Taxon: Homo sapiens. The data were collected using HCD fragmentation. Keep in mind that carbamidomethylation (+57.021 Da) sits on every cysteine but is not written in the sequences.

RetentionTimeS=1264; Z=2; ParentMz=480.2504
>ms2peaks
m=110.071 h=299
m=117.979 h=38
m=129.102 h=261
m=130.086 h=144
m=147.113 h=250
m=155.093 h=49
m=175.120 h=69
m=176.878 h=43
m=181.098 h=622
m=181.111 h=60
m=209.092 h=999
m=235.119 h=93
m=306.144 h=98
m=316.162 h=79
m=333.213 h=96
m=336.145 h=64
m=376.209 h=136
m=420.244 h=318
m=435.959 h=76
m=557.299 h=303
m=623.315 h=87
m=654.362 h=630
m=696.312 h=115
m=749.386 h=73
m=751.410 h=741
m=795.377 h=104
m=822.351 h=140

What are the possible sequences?
[Gln->pyro-Glu]-QPPPHSSVK
P(correct): 0.99

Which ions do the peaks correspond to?
110.071 imm. H; 129.102 y1-H2O; 130.086 y1-NH3; 147.113 y1; 181.098 a2; 209.092 b2; 235.119 internal PH; 306.144 b3; 333.213 y3; 376.209 y7++; 420.244 y4; 557.299 y5; 654.362 y6; 696.312 b7-H2O; 751.410 y7; 795.377 b8-H2O

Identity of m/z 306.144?
For m/z 306.144, the assignment is b3: the first 3 residues (QPP), charge 1+.

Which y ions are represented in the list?
y1, y3, y4, y5, y6 and y7.